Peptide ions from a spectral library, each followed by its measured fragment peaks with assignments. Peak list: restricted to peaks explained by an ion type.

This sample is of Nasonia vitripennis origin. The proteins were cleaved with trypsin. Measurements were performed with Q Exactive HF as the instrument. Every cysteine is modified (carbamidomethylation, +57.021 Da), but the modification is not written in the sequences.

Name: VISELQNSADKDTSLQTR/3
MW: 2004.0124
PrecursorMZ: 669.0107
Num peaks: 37
175.118 7 y1
185.164 82 a2
189.086 4 TS internal
201.123 2 IS internal
213.159 24 b2
217.080 12 SE internal
242.148 5 LQ internal
276.165 4 y2
300.191 2 b3
330.166 7 ISE internal
404.223 4 y3
458.222 4 SELQ internal
517.308 4 y4
604.339 8 y5
611.304 2 y11(2+)
705.390 14 y6
723.345 5 y13-H2O(2+)
723.839 13 y13-NH3(2+)
732.354 10 y13(2+)
780.387 4 y14-NH3(2+)
788.897 24 y14(2+)
820.417 13 y7
844.413 2 y15-H2O(2+)
844.914 4 y15-NH3(2+)
853.416 11 y15(2+)
887.934 7 y16-H2O(2+)
888.425 12 y16-NH3(2+)
896.933 100 y16(2+)
944.465 2 y17-H2O(2+)
948.512 10 y8
953.473 10 y17(2+)
1063.534 9 y9
1134.575 8 y10
1221.600 11 y11
1318.617 4 y12-NH3
1335.657 11 y12
1463.702 3 y13
P(correct): 99%

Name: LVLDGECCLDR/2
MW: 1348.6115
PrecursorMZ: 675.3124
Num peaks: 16
102.055 9 immonium E
175.119 31 y1
185.165 100 a2
187.071 4 GE internal
201.123 11 LD-CO internal
213.160 60 b2
229.117 11 LD internal
286.139 4 LDG internal
290.147 6 y2
563.260 8 y4
723.288 22 y5
852.334 4 y6
909.352 39 y7
1024.380 49 y8
1137.460 58 y9
1236.535 4 y10
P(correct): 99%

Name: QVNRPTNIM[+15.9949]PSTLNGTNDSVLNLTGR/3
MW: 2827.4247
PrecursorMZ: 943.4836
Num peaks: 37
200.137 5 a2
232.140 9 y2
333.186 23 y3
446.270 16 y4
462.255 14 b8(2+)
513.266 15 PSTLN internal
526.768 15 b9-H2O(2+)
527.263 14 b9-NH3(2+)
535.771 21 b9(2+)
560.312 30 y5
669.325 7 b12-H2O(2+)
673.403 34 y6
772.470 9 y7
793.388 6 b7-NH3
859.495 30 y8
871.432 8 y17-NH3(2+)
879.945 19 y17(2+)
895.505 8 a8
906.469 14 b8-NH3
923.492 24 b8
974.512 18 y9
1006.535 19 b9-CH4SO
1053.499 24 b9-NH3
1070.538 100 b9
1088.563 29 y10
1189.602 16 y11
1229.602 6 y12-NH3
1246.640 54 y12
1343.648 15 y13-NH3
1355.669 7 b12
1360.672 57 y13
1468.750 7 b13
1473.747 18 y14
1574.806 8 y15
1741.859 14 y17-NH3
1758.889 19 y17
1759.892 23 y17 iso1
P(correct): 99%